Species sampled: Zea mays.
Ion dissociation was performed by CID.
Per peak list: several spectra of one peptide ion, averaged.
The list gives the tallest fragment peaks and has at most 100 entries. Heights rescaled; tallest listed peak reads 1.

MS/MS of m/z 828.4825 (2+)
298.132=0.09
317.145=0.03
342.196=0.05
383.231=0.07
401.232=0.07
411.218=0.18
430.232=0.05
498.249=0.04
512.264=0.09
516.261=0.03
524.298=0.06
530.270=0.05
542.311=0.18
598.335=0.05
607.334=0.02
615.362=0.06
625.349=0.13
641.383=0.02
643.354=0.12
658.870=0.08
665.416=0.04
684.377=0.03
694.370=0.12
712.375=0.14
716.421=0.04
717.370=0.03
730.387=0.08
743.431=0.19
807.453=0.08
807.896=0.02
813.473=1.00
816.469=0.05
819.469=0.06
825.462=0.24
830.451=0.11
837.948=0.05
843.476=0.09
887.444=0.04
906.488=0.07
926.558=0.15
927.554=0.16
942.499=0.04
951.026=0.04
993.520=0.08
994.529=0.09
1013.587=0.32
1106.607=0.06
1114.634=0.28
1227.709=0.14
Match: LDSILTSIPTDVILR
Conf.: confident, 99%
Elemental formula: C74H130N18O24
Theoretical neutral mass: 1654.9505 Da
Cleavages seen: 7 of 14
Residues whose order the peaks leave open: L1-I4, D11-R15
What each peak is: 615.36 y5+ | 716.42 y6+ | 813.47 y7+ | 926.56 y8+ | 1013.59 y9+ | 1114.63 y10+ | 1227.71 y11+ | 542.31 b5+ | 643.35 b6+ | 730.39 b7+ | 843.48 b8+ | 298.13 b3-H2O+ | 411.22 b4-H2O+ | 524.30 b5-H2O+ | 625.35 b6-H2O+ | 712.38 b7-H2O+ | 825.46 b8-H2O+ | 819.47 p-H2O++ | 927.55 y8+ 13C